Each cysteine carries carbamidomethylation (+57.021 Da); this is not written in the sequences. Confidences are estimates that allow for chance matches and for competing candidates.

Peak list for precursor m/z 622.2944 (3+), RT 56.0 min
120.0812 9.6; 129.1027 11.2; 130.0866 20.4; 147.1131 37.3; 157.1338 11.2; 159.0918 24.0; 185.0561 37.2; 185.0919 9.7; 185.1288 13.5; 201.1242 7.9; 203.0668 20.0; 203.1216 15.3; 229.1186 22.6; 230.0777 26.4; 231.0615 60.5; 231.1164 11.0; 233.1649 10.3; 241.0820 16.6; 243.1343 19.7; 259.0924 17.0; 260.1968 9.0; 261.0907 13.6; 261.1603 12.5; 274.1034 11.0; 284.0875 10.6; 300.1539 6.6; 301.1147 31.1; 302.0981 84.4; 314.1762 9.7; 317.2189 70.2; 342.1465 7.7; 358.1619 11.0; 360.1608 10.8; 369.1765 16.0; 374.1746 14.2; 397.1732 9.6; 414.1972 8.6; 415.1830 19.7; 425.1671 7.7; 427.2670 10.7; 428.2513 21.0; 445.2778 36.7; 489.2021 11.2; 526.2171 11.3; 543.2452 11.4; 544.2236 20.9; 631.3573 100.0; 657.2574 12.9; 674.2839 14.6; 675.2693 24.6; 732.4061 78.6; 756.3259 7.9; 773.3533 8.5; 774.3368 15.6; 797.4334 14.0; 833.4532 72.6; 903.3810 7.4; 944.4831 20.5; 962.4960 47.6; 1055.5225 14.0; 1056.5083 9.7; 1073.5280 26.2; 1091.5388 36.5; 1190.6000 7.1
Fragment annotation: {"147.1131": "y1 +K", "260.1968": "y2 +L", "317.2189": "y3 +G", "445.2778": "y4 +Q", "631.3573": "y5 +W", "732.4061": "y6 +T", "833.4532": "y7 +T", "962.4960": "y8 +E", "1091.5388": "y9 +E", "1190.6000": "y10 +V", "231.0615": "b2 +N[Deamidated]D", "302.0981": "b3 +A", "415.1830": "b4 +L", "544.2236": "b5 +E", "675.2693": "b6 +M", "774.3368": "b7 +V", "903.3810": "b8 +E", "129.1027": "y1-H2O", "130.0866": "y1-NH3", "427.2670": "y4-H2O", "428.2513": "y4-NH3", "944.4831": "y8-H2O", "1073.5280": "y9-H2O", "284.0875": "b3-H2O", "397.1732": "b4-H2O", "526.2171": "b5-H2O", "657.2574": "b6-H2O", "756.3259": "b7-H2O", "203.0668": "a2", "274.1034": "a3", "157.1338": "internal AL-CO", "185.1288": "internal AL", "201.1242": "internal VE-CO", "203.1216": "internal MV-CO", "229.1186": "internal VE", "231.1164": "internal MV", "241.0820": "internal EE-H2O", "243.1343": "internal LE", "259.0924": "internal EE", "261.0907": "internal EM", "300.1539": "internal DAL", "342.1465": "internal EMV-H2O", "358.1619": "internal VEE", "360.1608": "internal EMV", "374.1746": "internal LEM", "489.2021": "internal EMVE", "159.0918": "immonium W"}
Proposed sequence: N[Deamidated]DALEMVEETTWQGLK
Confidence: 0.99
Mods: deamidation on N1
Molecular formula: C80H125N19O30S
Monoisotopic mass: 1863.8560 Da
Precursor mass error: +2.9 ppm
Explained intensity: 82%
Cleavages seen: 14 of 15
From protein: Very long-chain specific acyl-CoA dehydrogenase, mitochondrial (ACADVL, P49748)
Protein positions: 122-137
Protein's organism: Homo sapiens
Neutral mass: 1863.861 Da

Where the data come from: organism=Homo sapiens. Protease used: trypsin. Fragmentation technique: HCD.